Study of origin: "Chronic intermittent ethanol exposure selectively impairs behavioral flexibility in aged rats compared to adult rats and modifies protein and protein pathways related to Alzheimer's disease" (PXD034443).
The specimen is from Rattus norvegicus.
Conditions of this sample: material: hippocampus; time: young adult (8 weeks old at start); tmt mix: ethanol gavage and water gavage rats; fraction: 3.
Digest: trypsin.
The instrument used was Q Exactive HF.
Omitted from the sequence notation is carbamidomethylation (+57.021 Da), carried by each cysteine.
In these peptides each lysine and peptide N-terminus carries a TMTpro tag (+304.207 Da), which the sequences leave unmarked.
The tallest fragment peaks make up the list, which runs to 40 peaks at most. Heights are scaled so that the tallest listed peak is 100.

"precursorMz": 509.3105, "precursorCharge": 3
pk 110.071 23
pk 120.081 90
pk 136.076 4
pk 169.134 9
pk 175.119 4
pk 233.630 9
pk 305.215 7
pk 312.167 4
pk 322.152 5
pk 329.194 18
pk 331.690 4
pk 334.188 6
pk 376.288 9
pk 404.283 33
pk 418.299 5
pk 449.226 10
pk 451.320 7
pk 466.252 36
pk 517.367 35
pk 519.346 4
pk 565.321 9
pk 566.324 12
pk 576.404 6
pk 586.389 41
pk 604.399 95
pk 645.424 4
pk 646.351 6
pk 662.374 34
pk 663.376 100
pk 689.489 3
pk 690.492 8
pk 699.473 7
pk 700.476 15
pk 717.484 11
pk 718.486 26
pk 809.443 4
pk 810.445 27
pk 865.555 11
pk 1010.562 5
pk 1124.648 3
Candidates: {"VLSIFPVHGPR": "99%"}
Modifications: only the fixed ones | Chemical formula: C66[13C]7H117N17[15N]2O16 | Order taken from the database: G9-P10
Labelled peaks: 604.399 b3 | 120.081 imm. F | 586.389 b3-H2O | 466.252 y4 | 517.367 b2 | 662.374 y6 | 404.283 b1 | 110.071 imm. H | 329.194 y3 | 717.484 b4 | 449.226 y4-NH3 | 376.288 a1 | 565.321 y5 | 233.630 y4^2 | 305.215 tag ion | 699.473 b4-H2O | 334.188 internal-PVH | 576.404 a3 | 312.167 y3-NH3 | 331.690 y6^2 | 809.443 y7 | 175.119 y1 | 689.489 a4